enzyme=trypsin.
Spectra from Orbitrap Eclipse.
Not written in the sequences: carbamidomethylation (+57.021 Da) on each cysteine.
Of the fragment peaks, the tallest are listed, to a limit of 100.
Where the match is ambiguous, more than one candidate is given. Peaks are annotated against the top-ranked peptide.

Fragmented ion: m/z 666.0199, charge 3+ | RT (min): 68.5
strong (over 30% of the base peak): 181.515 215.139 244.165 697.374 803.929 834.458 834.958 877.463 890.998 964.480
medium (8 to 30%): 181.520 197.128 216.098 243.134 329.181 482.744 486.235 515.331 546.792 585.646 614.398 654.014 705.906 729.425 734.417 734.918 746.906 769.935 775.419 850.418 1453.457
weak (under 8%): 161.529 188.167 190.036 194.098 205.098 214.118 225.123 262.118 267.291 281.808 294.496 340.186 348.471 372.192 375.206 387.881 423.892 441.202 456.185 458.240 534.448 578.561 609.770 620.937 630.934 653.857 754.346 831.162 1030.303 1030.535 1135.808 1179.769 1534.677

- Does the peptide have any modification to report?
  None to report.

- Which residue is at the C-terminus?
  The residue is lysine (K).

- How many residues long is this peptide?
  A total of 18 residues.

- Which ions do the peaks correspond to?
  803.929 y15^2+, 877.463 y16^2+, 964.480 y8, 697.374 y12^2+, 215.139 a2, 244.165 y2, 775.419 y14^2+, 486.235 b5-H2O, 746.906 y13^2+, 243.134 b2, 482.744 y8^2+, 546.792 y9^2+, 225.123 b2-H2O, 262.118 int(FGG), 340.186 int(PLE), 372.192 b3-H2O, 375.206 y3, 653.857 y11^2+, 205.098 int(FG), 754.346 y6, 214.118 int(GGV)

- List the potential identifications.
  ELFGGVSTLKPLESYMPK
Estimated confidence: secure, 99%
Another precursor seems to contribute: SQLEAGPRDSLLDVILNR, charge 3, m/z 666.03; its peaks: 216.098 b2, 329.181 b3, 515.331 y4, 614.398 y5, 729.425 y6